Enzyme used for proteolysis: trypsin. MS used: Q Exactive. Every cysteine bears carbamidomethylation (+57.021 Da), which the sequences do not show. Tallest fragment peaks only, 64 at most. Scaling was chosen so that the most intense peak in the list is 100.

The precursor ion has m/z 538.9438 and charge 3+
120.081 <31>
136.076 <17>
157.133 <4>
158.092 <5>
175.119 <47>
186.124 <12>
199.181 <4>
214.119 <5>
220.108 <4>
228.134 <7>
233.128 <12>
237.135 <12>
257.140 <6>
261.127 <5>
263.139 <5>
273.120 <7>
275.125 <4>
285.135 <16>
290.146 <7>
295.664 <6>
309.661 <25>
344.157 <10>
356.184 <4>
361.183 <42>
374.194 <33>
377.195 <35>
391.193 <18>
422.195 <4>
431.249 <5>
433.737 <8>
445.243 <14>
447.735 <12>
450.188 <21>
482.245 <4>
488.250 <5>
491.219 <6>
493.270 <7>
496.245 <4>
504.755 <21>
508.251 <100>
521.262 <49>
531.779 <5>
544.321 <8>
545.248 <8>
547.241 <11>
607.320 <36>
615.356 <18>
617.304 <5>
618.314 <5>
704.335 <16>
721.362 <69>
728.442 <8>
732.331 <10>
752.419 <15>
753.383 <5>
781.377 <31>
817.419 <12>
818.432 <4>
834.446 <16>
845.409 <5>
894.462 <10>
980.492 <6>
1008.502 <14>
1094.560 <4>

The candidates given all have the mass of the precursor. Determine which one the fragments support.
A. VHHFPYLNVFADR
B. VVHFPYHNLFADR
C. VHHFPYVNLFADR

Chosen: A (VHHFPYLNVFADR). Matching the b and y ions to the spectrum gives 19 for A, 4 for B and 13 for C.

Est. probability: 0.99
Annotated peaks: imm. F at 120.08, imm. Y at 136.08, y1-NH3 at 158.09, y1 at 175.12, int NV-CO at 186.12, int NV at 214.12, int LN at 228.13, b2 at 237.14, int HF-CO at 257.14, y2-NH3 at 273.12, int HH at 275.13, int HF at 285.14, y2 at 290.15, b5^2 at 309.66, y3-NH3 at 344.16, b3-H2O at 356.18, y3 at 361.18, b3 at 374.19, b6^2 at 391.19, int HHF at 422.20, b7^2 at 447.74, int PYLN at 488.25, a4 at 493.27, b8-NH3^2 at 496.25, b8^2 at 504.76, y4 at 508.25, b4 at 521.26, int HFPY at 545.25, y5 at 607.32, b5 at 618.31, y6-NH3 at 704.34, y6 at 721.36, a6 at 753.38, b6 at 781.38, y7-NH3 at 817.42, y7 at 834.45, b7 at 894.46, y8-NH3 at 980.49, b8 at 1008.50, y9 at 1094.56